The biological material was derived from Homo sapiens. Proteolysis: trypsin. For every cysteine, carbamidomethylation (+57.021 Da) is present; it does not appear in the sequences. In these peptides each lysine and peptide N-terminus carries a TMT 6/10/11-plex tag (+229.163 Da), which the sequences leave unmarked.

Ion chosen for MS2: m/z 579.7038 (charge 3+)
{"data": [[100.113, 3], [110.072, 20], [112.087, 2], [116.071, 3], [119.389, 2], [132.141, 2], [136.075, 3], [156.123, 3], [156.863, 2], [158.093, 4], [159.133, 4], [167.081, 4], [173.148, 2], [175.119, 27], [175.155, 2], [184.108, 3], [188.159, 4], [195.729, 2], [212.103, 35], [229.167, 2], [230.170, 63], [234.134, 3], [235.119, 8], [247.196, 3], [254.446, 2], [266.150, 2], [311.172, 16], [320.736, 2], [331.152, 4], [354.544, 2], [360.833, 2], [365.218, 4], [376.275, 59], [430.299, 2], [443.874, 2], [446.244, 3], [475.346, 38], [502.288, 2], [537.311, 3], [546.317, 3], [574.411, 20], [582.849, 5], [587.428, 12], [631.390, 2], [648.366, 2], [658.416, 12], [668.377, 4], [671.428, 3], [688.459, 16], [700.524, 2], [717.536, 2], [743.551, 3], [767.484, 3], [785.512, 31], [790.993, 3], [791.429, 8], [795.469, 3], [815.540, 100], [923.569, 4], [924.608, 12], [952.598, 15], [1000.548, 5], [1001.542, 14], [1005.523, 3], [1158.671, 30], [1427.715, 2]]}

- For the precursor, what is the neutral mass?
  1736.090 Da, the result of (m/z minus 1.00728) times 3.

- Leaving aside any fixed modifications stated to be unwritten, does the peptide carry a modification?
  The answer is no.

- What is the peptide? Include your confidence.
  KLDHPNVVK 99%

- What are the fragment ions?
  110.072 Imm-H, 184.108 int PN-CO, 212.103 int PN, 230.170 tag ion, 235.119 int HP, 311.172 int PNV, 376.275 y1, 475.346 y2, 574.411 y3, 587.428 b1, 671.428 y4-NH3, 688.459 y4, 785.512 y5, 815.540 b3, 924.608 a4, 952.598 b4

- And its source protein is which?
  Calcium/calmodulin-dependent protein kinase kinase 2 (CAMKK2, Q96RR4), residues 242 to 250.

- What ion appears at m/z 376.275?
  For m/z 376.275, the assignment is y1: the last residue (K), charge 1+.

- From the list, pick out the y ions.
  y1, y2, y3, y4 and y5.

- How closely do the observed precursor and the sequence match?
  Expected m/z 579.7045; deviation -1.2 ppm.